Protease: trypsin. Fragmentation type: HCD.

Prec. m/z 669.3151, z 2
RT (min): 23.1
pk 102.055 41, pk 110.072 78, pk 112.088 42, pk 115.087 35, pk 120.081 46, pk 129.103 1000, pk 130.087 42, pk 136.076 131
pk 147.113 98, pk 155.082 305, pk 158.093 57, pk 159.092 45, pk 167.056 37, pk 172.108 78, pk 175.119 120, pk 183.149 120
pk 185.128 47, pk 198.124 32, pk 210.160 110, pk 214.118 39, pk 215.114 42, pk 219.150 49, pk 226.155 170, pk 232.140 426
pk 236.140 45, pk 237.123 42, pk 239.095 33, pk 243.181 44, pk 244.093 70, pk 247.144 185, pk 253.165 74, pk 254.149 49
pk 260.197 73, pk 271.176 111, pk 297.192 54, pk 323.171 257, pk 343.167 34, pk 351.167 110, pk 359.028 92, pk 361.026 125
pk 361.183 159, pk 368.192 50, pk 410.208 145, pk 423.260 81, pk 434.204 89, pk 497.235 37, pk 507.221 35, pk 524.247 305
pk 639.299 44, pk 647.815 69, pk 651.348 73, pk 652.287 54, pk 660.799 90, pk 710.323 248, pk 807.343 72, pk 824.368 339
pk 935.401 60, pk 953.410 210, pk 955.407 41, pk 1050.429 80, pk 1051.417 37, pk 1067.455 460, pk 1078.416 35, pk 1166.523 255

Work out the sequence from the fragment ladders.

Precursor neutral mass is 1336.616 Da (m/z 669.3151, charge state 2+).

From a start of water plus a proton (19.018), the y ions read from the C-terminal end:
y1 175.119: +156.101 = R
y2 232.140: +57.021 = G
y3 361.183: +129.043 = E
y4 524.247: +163.064 = Y
y5 710.323: +186.076 = W
y6 824.368: +114.045 = N
y7 953.410: +129.042 = E
y8 1067.455: +114.045 = N
y9 1166.523: +99.068 = V
End of the y ladder to MH+: 171.10 = K with the terminal +43.01

Start at 1.007 (a proton) and follow the b series from the N-terminus:
b1 172.108: +171.101 = K with the terminal +43.01
b2 271.176: +99.068 = V

Peptide matched to the spectrum: [Carbamyl]-KVNENWYEGR, computed mass 1336.616 Da.

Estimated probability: 99%
Fragment annotation:
Imm-E	102.06
Imm-R-NH3	112.09
Imm-Y	136.08
y1-NH3	158.09
Imm-W	159.09
b1	172.11
y1	175.12
int(VN)	214.12
y2-NH3	215.11
y2	232.14
a2	243.18
int(NE)	244.09
b2-H2O	253.17
b2-NH3	254.15
b2	271.18
y3	361.18
b3-NH3	368.19
b4-NH3	497.24
y4-NH3	507.22
y4	524.25
p-NH3++	660.80
y5	710.32
y6-NH3	807.34
y6	824.37
y7-H2O	935.40
y7	953.41
y8-NH3	1050.43
y8	1067.46
y9	1166.52